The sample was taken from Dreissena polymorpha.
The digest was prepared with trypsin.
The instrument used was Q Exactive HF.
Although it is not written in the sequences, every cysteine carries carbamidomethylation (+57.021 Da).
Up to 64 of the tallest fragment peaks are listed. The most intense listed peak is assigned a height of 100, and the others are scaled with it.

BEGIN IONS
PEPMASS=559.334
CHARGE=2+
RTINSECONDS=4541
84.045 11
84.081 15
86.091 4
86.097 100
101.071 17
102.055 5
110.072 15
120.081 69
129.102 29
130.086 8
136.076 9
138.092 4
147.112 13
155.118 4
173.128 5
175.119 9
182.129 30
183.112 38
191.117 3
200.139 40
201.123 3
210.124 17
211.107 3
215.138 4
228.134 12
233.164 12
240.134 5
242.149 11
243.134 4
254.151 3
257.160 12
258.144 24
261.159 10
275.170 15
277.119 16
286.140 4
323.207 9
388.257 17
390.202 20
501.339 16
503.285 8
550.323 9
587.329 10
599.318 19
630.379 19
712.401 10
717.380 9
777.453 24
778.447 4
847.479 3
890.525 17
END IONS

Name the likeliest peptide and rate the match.
QVLFEILQK
Probability correct: 0.99
Other candidates: none found

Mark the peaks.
[(84.05, "E-H2O immonium"), (84.08, "K-NH3 immonium"), (86.10, "L/I immonium"), (101.07, "a1"), (102.06, "E immonium"), (120.08, "F immonium"), (129.10, "y1-H2O"), (130.09, "y1-NH3"), (147.11, "y1"), (200.14, "a2"), (210.12, "b2-H2O"), (211.11, "b2-NH3"), (215.14, "int EI-CO"), (228.13, "b2"), (233.16, "int LF-CO"), (242.15, "int LQ"), (243.13, "int EI"), (257.16, "y2-H2O"), (258.14, "y2-NH3"), (261.16, "int LF"), (275.17, "y2"), (277.12, "int FE"), (323.21, "b3-H2O"), (388.26, "y3"), (390.20, "int LFE"), (501.34, "y4"), (503.29, "int LFEI"), (550.32, "precursor-H2O²⁺"), (599.32, "b5-H2O"), (630.38, "y5"), (712.40, "b6-H2O"), (777.45, "y6"), (890.53, "y7")]